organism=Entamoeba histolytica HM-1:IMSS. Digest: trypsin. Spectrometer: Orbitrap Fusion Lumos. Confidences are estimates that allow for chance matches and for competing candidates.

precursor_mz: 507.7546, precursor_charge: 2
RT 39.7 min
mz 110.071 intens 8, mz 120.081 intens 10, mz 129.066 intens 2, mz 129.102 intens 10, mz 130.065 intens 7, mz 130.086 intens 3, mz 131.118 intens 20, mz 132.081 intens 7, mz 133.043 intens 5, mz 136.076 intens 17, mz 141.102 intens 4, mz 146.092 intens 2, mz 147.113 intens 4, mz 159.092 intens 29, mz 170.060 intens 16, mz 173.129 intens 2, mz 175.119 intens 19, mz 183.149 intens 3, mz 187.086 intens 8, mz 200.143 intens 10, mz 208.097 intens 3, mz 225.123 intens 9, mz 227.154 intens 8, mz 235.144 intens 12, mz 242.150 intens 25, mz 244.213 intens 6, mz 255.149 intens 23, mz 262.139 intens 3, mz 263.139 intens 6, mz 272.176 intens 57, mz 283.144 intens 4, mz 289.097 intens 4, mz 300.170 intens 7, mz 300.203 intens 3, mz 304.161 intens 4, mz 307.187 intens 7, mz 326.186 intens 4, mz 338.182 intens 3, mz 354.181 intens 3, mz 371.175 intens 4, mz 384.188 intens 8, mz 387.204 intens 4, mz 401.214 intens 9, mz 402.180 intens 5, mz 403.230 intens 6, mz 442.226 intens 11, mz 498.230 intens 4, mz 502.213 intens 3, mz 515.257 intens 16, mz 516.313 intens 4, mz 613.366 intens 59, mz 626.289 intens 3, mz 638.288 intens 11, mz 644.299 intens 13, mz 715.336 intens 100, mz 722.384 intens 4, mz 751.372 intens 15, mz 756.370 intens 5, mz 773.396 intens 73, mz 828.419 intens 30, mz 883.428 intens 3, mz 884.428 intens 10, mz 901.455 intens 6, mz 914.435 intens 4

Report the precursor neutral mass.
It is 1013.495 Da, since (m/z − 1.00728) × 2 gives that value.

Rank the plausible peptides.
- WIAENPER - very high, 99%

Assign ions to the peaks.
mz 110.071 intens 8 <?>, mz 120.081 intens 10 <?>, mz 129.066 intens 2 <?>, mz 129.102 intens 10 <?>, mz 130.065 intens 7 <?>, mz 130.086 intens 3 <?>, mz 131.118 intens 20 <?>, mz 132.081 intens 7 <?>, mz 133.043 intens 5 <?>, mz 136.076 intens 17 <?>, mz 141.102 intens 4 <?>, mz 146.092 intens 2 <?>, mz 147.113 intens 4 <?>, mz 159.092 intens 29 <imm W>, mz 170.060 intens 16 <?>, mz 173.129 intens 2 <?>, mz 175.119 intens 19 <y_1>, mz 183.149 intens 3 <?>, mz 187.086 intens 8 <?>, mz 200.143 intens 10 <?>, mz 208.097 intens 3 <?>, mz 225.123 intens 9 <?>, mz 227.154 intens 8 <?>, mz 235.144 intens 12 <?>, mz 242.150 intens 25 <?>, mz 244.213 intens 6 <?>, mz 255.149 intens 23 <?>, mz 262.139 intens 3 <?>, mz 263.139 intens 6 <?>, mz 272.176 intens 57 <a_2>, mz 283.144 intens 4 <?>, mz 289.097 intens 4 <?>, mz 300.170 intens 7 <b_2>, mz 300.203 intens 3 <?>, mz 304.161 intens 4 <y_2>, mz 307.187 intens 7 <?>, mz 326.186 intens 4 <?>, mz 338.182 intens 3 <?>, mz 354.181 intens 3 <?>, mz 371.175 intens 4 <?>, mz 384.188 intens 8 <y_3-NH3>, mz 387.204 intens 4 <?>, mz 401.214 intens 9 <y_3>, mz 402.180 intens 5 <?>, mz 403.230 intens 6 <?>, mz 442.226 intens 11 <?>, mz 498.230 intens 4 <y_4-NH3>, mz 502.213 intens 3 <?>, mz 515.257 intens 16 <y_4>, mz 516.313 intens 4 <?>, mz 613.366 intens 59 <?>, mz 626.289 intens 3 <y_5-H2O>, mz 638.288 intens 11 <?>, mz 644.299 intens 13 <y_5>, mz 715.336 intens 100 <y_6>, mz 722.384 intens 4 <?>, mz 751.372 intens 15 <?>, mz 756.370 intens 5 <?>, mz 773.396 intens 73 <?>, mz 828.419 intens 30 <y_7>, mz 883.428 intens 3 <?>, mz 884.428 intens 10 <?>, mz 901.455 intens 6 <?>, mz 914.435 intens 4 <?>
Another precursor seems to contribute: IQC(cam)PIVER/2 at m/z 507.77, with b_2 at 242.150 | b_3 at 402.180 | y_3 at 403.230 | y_4 at 516.313 | y_5 at 613.366 | y_6 at 773.396 | y_7 at 901.455